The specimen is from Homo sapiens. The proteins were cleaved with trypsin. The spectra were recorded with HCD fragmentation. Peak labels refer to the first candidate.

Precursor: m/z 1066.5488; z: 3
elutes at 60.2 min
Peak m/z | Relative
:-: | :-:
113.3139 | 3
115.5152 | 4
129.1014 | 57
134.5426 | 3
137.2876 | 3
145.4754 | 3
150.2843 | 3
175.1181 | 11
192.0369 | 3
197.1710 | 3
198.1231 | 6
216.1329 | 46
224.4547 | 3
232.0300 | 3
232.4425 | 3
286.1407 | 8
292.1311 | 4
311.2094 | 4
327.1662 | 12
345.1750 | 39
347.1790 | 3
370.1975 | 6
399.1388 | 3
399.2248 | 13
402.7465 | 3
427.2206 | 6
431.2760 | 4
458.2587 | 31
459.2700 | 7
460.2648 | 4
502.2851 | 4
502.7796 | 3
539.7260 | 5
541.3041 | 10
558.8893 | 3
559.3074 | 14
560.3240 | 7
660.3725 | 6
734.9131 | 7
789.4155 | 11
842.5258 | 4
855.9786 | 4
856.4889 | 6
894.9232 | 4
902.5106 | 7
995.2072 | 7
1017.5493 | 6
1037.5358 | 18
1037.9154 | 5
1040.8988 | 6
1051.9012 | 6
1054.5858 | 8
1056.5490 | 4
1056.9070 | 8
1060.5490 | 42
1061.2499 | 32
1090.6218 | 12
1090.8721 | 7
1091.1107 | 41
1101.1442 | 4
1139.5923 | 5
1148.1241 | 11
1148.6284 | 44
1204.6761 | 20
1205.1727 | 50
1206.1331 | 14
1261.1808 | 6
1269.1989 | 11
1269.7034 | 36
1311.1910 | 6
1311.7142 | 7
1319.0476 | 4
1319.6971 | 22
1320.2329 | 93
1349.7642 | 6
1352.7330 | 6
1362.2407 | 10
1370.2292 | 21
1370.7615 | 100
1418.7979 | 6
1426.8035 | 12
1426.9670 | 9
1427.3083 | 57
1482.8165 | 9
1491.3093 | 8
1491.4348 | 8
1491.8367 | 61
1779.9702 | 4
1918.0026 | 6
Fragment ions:
175.1181  y_1
198.1231  b_2-H2O
216.1329  b_2
327.1662  b_3-H2O
345.1750  b_3
458.2587  b_4
559.3074  b_5
Assignment: SKELTTEIDNNIEQISSYKSEITELRR as its M+1 isotope (toss-up)
Neutral mass: 3196.625 Da (M+1 peak)